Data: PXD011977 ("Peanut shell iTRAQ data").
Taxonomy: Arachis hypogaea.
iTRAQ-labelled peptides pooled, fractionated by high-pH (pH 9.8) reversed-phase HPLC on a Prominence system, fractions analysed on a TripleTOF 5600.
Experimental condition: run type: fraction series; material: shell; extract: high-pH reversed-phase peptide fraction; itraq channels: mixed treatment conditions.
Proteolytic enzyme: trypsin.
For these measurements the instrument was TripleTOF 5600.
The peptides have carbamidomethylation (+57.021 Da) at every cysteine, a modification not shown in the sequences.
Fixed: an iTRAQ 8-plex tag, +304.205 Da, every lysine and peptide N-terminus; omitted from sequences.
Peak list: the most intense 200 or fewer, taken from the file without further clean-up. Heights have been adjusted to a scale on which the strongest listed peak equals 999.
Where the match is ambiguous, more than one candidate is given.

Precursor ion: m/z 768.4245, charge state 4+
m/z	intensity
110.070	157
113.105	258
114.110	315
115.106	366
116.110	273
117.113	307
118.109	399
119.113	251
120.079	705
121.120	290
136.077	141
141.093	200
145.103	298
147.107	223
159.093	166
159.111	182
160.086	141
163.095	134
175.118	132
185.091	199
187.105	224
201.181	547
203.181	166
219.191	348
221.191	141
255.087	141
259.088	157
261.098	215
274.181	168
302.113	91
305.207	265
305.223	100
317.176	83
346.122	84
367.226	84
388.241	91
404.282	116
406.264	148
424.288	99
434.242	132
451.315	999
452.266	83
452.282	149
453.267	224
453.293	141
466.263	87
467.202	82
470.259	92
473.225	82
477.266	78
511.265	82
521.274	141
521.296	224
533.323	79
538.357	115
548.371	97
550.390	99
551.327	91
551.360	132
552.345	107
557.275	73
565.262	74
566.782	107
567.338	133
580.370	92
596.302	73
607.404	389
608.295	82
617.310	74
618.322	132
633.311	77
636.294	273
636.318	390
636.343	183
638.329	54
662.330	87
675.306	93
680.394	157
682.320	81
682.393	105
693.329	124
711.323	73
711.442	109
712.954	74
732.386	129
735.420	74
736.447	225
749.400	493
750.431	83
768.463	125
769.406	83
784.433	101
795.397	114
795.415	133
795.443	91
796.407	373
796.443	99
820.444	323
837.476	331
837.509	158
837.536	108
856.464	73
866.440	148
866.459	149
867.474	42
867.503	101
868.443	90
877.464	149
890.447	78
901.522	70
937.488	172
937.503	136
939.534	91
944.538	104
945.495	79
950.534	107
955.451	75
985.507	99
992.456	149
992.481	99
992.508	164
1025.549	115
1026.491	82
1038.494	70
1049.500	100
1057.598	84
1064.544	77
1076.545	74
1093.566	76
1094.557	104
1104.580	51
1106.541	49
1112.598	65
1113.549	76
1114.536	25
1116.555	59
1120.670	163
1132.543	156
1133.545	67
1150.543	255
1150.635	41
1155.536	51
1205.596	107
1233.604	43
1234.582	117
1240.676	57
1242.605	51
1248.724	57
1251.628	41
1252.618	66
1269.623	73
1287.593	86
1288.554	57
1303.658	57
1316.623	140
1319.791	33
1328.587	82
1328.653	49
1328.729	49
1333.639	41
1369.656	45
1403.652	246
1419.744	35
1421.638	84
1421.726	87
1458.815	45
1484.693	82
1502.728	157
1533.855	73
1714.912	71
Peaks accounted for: y1 +K = 451.315; y2 +V = 550.390; y3 +G = 607.404; y4 +E = 736.447; y5 +T = 837.509; y8 +GLI = 1120.670; y9 +Q = 1248.724; y10 +A = 1319.791; b1 +T = 406.264; b2 +N(deam) = 521.296; b3 +D = 636.318; b4 +L = 749.400; b5 +A = 820.444; b6 +G = 877.464; b7 +D = 992.481; b8 +G = 1049.500; b9 +T = 1150.543; b10 +T = 1251.628; y8-NH3++ = 552.345; y15-NH3++ = 901.522; b4-NH3 = 732.386; b9-H2O = 1132.543; b10-H2O = 1233.604; b10-NH3 = 1234.582; reporter ion = 113.105; reporter ion = 114.110; reporter ion = 115.106; reporter ion = 116.110; reporter ion = 117.113; reporter ion = 118.109; reporter ion = 119.113; reporter ion = 121.120; b9-H2O isotope = 1133.545
What it could be:
* TN(deam)DLAGDGTTTSVVLAQGLITEGVK as its M+1 isotope - good, 90%
Modifications: deamidation on N2 | Formula: C118[13C]14H225N33[15N]2O47 | Monoisotopic mass: 3068.6702 Da | Backbone bonds with an ion: 18 of 24 | Neutral mass: 3069.669 Da (M+1 peak)